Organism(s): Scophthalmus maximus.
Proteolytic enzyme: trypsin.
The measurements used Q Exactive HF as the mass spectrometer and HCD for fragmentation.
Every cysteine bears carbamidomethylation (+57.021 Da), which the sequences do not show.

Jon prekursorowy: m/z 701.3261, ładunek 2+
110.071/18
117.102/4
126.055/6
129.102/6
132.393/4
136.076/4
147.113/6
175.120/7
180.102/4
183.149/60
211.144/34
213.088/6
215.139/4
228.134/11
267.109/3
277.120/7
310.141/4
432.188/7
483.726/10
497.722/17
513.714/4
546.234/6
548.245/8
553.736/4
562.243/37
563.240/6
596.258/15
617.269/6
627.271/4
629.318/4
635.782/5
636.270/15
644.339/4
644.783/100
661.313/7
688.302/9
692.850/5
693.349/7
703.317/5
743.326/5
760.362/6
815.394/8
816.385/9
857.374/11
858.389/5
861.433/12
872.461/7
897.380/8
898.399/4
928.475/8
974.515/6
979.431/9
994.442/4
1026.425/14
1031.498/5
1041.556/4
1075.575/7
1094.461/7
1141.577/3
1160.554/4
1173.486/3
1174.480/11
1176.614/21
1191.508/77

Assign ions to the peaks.
110.071 [H immonium] | 136.076 [Y immonium] | 183.149 [a2+] | 211.144 [b2+] | 213.088 [internal-PD] | 267.109 [internal-HE] | 277.120 [y2-H2O+] | 310.141 [internal-PPD] | 432.188 [y3+] | 546.234 [y4+] | 596.258 [y10++] | 617.269 [y5+] | 635.782 [y11-H2O++] | 636.270 [y11-NH3++] | 644.783 [y11++] | 688.302 [y6+] | 979.431 [y8+] | 1094.461 [y9+] | 1174.480 [y10-NH3+] | 1191.508 [y10+]

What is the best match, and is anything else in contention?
{"LPPDYQAANHEF": "99%"}

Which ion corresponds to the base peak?
m/z 644.783, ion y11++, the last 11 residues (PPDYQAANHEF), charge 2+.